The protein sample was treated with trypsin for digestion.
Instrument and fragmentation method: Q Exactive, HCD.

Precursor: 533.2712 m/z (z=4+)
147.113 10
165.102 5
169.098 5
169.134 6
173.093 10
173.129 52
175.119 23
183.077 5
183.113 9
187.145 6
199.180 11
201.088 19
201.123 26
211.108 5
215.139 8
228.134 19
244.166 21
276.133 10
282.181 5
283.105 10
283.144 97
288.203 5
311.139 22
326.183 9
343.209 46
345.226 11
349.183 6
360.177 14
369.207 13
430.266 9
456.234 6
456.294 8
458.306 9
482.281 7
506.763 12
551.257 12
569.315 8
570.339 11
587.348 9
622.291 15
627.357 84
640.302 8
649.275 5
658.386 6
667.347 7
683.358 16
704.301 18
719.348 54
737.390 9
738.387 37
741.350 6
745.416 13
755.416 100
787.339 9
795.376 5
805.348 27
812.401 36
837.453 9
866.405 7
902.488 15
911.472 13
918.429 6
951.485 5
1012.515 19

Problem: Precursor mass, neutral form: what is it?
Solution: That works out to 2129.056 Da: (m/z − 1.00728) × 4.

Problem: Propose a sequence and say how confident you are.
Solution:
1) M[+15.9949]RPSTDTLTVTVENSHGLR 99%

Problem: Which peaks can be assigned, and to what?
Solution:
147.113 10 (?)
165.102 5 (?)
169.098 5 (?)
169.134 6 (?)
173.093 10 (?)
173.129 52 (?)
175.119 23 (y1)
183.077 5 (?)
183.113 9 (?)
187.145 6 (?)
199.180 11 (?)
201.088 19 (?)
201.123 26 (?)
211.108 5 (?)
215.139 8 (?)
228.134 19 (?)
244.166 21 (?)
276.133 10 (?)
282.181 5 (?)
283.105 10 (?)
283.144 97 (?)
288.203 5 (y2)
311.139 22 (?)
326.183 9 (?)
343.209 46 (?)
345.226 11 (y3)
349.183 6 (?)
360.177 14 (?)
369.207 13 (?)
430.266 9 (?)
456.234 6 (y8++)
456.294 8 (?)
458.306 9 (?)
482.281 7 (y4)
506.763 12 (y9++)
551.257 12 (b10-NH3++)
569.315 8 (y5)
570.339 11 (?)
587.348 9 (?)
622.291 15 (?)
627.357 84 (?)
640.302 8 (b6-CH4SO)
649.275 5 (?)
658.386 6 (?)
667.347 7 (?)
683.358 16 (y6)
704.301 18 (b6)
719.348 54 (?)
737.390 9 (?)
738.387 37 (?)
741.350 6 (b7-CH4SO)
745.416 13 (?)
755.416 100 (?)
787.339 9 (b7-H2O)
795.376 5 (y7-NH3)
805.348 27 (b7)
812.401 36 (y7)
837.453 9 (?)
866.405 7 (?)
902.488 15 (?)
911.472 13 (y8)
918.429 6 (b8)
951.485 5 (?)
1012.515 19 (y9)
Likely also present: DGM[+15.9949]SAEGLLR/2 at m/z 532.76, with y4 458.306, y5 587.348, y6 658.386, y7 745.416